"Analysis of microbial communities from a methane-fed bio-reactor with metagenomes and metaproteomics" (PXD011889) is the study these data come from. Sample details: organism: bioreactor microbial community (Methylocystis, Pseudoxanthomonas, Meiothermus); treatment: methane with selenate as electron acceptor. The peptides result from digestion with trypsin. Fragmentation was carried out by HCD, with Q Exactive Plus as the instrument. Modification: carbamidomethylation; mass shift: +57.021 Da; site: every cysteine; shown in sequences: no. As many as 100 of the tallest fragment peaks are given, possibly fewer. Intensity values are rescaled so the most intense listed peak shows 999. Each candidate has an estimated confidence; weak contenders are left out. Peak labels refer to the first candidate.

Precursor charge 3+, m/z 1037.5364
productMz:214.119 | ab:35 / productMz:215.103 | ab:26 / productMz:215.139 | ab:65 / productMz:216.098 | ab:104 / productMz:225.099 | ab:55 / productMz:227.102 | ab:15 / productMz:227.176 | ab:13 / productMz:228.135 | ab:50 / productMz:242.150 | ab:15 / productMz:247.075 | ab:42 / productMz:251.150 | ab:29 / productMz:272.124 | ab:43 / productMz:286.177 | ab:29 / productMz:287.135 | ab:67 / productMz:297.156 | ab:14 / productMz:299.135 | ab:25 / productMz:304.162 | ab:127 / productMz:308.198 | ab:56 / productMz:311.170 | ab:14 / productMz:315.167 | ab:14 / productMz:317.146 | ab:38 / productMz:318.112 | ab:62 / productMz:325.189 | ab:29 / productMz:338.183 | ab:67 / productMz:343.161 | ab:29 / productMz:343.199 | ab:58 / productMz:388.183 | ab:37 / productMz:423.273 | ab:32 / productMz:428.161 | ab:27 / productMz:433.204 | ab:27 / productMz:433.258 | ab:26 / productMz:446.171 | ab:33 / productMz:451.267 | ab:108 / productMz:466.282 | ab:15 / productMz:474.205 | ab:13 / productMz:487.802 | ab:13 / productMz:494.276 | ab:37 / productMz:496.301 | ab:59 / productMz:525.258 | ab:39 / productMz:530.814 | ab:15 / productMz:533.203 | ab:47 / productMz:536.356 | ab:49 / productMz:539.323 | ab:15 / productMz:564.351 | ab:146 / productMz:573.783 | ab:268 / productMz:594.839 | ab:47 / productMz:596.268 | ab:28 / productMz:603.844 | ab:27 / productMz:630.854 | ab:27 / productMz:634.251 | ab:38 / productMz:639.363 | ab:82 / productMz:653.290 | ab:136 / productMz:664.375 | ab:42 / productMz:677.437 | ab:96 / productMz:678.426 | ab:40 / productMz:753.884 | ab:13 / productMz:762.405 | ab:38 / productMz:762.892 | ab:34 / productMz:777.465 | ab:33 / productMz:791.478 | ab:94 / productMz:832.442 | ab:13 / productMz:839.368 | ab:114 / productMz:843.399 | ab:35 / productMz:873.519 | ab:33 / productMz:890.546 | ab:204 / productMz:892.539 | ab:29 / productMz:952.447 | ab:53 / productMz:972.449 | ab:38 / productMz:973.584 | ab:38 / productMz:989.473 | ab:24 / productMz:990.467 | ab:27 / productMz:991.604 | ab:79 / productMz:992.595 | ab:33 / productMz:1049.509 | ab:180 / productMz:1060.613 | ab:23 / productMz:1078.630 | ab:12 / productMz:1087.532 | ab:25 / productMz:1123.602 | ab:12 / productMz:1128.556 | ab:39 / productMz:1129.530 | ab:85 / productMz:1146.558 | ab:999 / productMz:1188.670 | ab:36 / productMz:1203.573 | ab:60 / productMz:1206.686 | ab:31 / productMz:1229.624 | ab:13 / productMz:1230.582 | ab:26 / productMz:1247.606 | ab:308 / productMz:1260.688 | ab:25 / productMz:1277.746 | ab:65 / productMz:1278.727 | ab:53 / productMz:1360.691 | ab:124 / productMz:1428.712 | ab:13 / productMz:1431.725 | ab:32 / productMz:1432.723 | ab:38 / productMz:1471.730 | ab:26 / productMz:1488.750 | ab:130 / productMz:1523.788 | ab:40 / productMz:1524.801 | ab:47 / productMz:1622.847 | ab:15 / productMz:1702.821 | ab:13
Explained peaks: 304.162: y2; 433.204: y3; 596.268: y4; 653.290: y5; 839.368: y6; 952.447: y7; 1049.509: y8; 525.258: y8^2; 1146.558: y9; 573.783: y9^2; 1247.606: y10; 1360.691: y11; 1431.725: y12; 1488.750: y13; 227.176: b2; 451.267: b4; 564.351: b5; 677.437: b6; 791.478: b7; 890.546: b8; 496.301: b9^2; 1078.630: b10; 1206.686: b11; 603.844: b11^2; 639.363: b12^2; 1523.788: b14; 762.405: b14^2; 1622.847: b15; 287.135: y2-17; 1128.556: y9-18; 1129.530: y9-17; 1230.582: y10-17; 1471.730: y13-17; 433.258: b4-18; 873.519: b8-17; 973.584: b9-18; 1060.613: b10-18; 530.814: b10-18^2; 1188.670: b11-18; 594.839: b11-18^2; 1260.688: b12-17; 630.854: b12-17^2; 753.884: b14-17^2; 423.273: a4; 536.356: a5; 214.119: int. NV; 215.103: int. DV; 215.139: int. LT; 216.098: int. SQ; 225.099: int. SH; 228.135: int. LN; 242.150: int. GAL; 247.075: int. MD; 251.150: int. HL; 272.124: int. DVG; 286.177: int. ALT; 297.156: int. NVT-18; 299.135: int. TSQ-18; 308.198: int. PPL; 315.167: int. NVT; 317.146: int. TSQ; 318.112: int. AMD; 338.183: int. LSH; 343.161: int. DVGA; 343.199: int. GALT; 388.183: int. TSQA; 446.171: int. QAMD; 494.276: int. PPLW; 1432.723: y12 13C; 1524.801: b14 13C
Putative IDs:
#1 LLSHLLNVTSQAMDVGALTPPLWGYEER (prob. 0.99)
Mods: none | Molecular formula: C140H220N36O42S | Error: -1.1 ppm | Matched intensity: 85% | Bonds covered: 23 of 27 | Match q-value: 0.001 | Residues whose order the peaks leave open: S3-H4, M13-D14, E27-R28